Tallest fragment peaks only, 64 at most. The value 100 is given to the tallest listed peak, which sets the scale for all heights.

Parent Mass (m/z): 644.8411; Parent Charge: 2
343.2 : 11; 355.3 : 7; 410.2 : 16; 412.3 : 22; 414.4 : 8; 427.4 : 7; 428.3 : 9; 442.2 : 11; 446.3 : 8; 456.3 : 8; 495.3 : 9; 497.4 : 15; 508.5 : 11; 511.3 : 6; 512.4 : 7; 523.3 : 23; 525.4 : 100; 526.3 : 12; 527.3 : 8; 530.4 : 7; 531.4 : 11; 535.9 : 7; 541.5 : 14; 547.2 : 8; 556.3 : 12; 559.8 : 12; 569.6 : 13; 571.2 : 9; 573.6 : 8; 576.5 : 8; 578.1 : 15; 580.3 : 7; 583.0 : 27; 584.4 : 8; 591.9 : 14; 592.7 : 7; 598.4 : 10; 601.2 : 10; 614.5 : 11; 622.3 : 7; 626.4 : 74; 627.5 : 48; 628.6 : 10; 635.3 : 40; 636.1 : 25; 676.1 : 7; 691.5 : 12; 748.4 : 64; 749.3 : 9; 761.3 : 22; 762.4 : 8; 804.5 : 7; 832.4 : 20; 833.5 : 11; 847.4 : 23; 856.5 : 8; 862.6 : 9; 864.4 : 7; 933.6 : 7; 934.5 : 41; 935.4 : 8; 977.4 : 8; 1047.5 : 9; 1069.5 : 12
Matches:
1) AVALSVGDASAEAK: 99%
Modified residues: none
Chemical formula: C54H93N15O21
Mass error: +0.5 ppm
Cleavages seen: 7 of 13
Protein: 3-hydroxyisobutyryl-CoA hydrolase (MXAN_2698, Q1D8V8)
Protein positions: 69-82
Species: Myxococcus xanthus
Stretches of unproven order: A1-V2, A9-K14
Peak identities:
- 576.5: y6
- 691.5: y7
- 748.4: y8
- 847.4: y9
- 934.5: y10
- 1047.5: y11
- 559.8: y12^2
- 355.3: b4
- 442.2: b5
- 541.5: b6
- 598.4: b7
- 523.3: b6-H2O
- 580.3: b7-H2O
- 414.4: a5
- 749.3: y8 M+1
- 935.4: y10 M+1

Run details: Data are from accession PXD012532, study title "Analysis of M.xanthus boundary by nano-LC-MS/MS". In terms of species, the sample is from Myxococcus xanthus DK 1622. Sample conditions: strain: DK1622; material: colony cells from interaction zone; medium: CTT agar (1.5%); pairing: wild type with wild type (non-boundary); genotype: wild type. The enzyme used for digestion was trypsin. The instrument was LTQ Orbitrap Velos, and the fragmentation method was CID. Low-resolution MS/MS; allow 0.5 m/z on fragment masses.